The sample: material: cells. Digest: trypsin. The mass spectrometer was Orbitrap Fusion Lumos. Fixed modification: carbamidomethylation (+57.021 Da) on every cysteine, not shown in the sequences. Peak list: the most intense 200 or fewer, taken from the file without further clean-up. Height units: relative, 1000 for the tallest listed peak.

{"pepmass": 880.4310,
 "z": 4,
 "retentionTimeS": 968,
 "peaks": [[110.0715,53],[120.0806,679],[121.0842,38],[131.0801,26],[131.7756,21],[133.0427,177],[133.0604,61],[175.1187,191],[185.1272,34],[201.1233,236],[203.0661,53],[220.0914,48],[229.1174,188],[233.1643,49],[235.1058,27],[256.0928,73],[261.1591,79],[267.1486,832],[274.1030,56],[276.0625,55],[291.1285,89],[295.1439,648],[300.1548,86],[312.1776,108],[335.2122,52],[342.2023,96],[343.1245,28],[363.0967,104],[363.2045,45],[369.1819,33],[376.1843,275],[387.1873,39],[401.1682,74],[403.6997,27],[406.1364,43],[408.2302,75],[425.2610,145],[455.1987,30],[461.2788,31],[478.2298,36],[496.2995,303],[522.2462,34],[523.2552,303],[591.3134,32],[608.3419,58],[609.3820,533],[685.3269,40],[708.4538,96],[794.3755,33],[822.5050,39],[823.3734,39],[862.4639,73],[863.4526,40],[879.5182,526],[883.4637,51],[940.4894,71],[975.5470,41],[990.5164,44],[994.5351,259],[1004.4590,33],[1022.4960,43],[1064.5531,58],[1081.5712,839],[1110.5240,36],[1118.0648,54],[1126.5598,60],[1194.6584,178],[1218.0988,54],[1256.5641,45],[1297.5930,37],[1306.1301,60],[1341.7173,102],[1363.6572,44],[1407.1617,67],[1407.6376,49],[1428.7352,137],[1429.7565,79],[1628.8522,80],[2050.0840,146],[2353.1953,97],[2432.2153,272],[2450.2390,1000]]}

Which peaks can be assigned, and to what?
2450.24 [y23], 1081.57 [y10], 267.15 [a2], 120.08 [imm F], 295.14 [b2], 609.38 [y5], 496.30 [y4], 523.26 [b4], 376.18 [int FLD], 2432.22 [y23-H2O], 994.54 [y9], 201.12 [int SL], 175.12 [y1], 229.12 [int LD], 1194.66 [y11], 133.04 [imm C(cam)], 2050.08 [y19], 425.26 [y3], 312.18 [y2], 363.10 [int SDC], 1341.72 [y12], 2353.20 [y22], 708.45 [y6], 342.20 [int LDI], 300.15 [int DIA], 1628.85 [y15], 261.16 [int FL], 408.23 [b3], 401.17 [int PTSD], 256.09 [int ASD-H2O], 940.49 [y17++], 1126.56 [y21++], 1064.55 [y10-NH3], 274.10 [int ASD], 276.06 [int DC], 1118.06 [y21-NH3++], 203.07 [int SD], 110.07 [imm H], 883.46 [y16++], 233.16 [int FL-CO], 387.19 [int DIAS], 822.51 [y7], 121.08 [imm F M+1], 185.13 [int IA], 461.28 [int LSFI], 235.11 [int SF]

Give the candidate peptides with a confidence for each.
FFLDIASDCPTSDAVNHSLSFISDGNVLALHR (confidence 99%)

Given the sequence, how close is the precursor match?
Theoretical m/z 880.4307; mass error +0.4 ppm.

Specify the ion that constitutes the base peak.
Assignment for m/z 2450.2390: y23, i.e. the last 23 residues (PTSDAVNHSLSFISDGNVLALHR), charge 1+.

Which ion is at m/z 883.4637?
The peak at m/z 883.4637 is the ion y16++, which here means the last 16 residues (HSLSFISDGNVLALHR), charge 2+.